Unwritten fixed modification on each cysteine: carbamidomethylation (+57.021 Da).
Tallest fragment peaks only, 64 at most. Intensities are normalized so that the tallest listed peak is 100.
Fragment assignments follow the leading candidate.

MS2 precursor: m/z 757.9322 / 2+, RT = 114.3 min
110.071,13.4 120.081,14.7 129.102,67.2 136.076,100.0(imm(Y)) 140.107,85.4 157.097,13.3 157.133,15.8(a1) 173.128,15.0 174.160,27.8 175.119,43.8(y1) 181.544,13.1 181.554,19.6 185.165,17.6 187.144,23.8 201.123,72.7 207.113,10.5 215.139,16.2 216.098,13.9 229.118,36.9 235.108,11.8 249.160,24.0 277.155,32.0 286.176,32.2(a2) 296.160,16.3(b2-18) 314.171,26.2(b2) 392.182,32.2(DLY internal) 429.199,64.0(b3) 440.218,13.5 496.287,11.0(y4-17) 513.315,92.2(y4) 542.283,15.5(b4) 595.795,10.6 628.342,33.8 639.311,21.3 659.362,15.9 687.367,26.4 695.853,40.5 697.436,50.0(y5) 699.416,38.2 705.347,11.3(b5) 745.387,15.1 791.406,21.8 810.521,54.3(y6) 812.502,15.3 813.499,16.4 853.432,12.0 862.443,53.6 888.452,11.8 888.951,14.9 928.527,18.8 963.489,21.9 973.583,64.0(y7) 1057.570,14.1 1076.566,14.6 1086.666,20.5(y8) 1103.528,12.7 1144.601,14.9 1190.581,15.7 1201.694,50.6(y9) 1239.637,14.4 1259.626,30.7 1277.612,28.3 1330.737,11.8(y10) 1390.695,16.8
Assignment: K[Propionyl]EDLYLK[Propionyl]PIQR
Estimated probability: 0.85
Runners-up: something else, probability 0.15
Modified residues: propionylation on K1 and propionylation on K7
Error: -0.4 ppm
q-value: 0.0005
Protein match: Elongation factor 2 (EEF2, P13639)
Protein's organism: Homo sapiens
Order not fixed by the main ion series: P8-Q10

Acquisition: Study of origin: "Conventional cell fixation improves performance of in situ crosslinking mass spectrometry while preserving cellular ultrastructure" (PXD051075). The study covers Escherichia coli and Homo sapiens. Live, formaldehyde-fixed or fixed+permeabilized A549 cells labeled with 1 mM NHS ester for 30 min, Tris-quenched, formaldehyde reversed by boiling, SP3 cleanup, trypsin digest, C18 ZipTip; nanoLC C18 50 cm, Orbitrap Eclipse DDA stepped HCD. Experimental condition: strain: A549; material: cells; treatment: 4% formaldehyde fixation; dose: 1 mM labeling reagent; time: 30 min labeling; medium: Ham's F-12K with 10% FBS. The digesting enzyme was trypsin. Spectra were recorded on Orbitrap Eclipse using HCD fragmentation.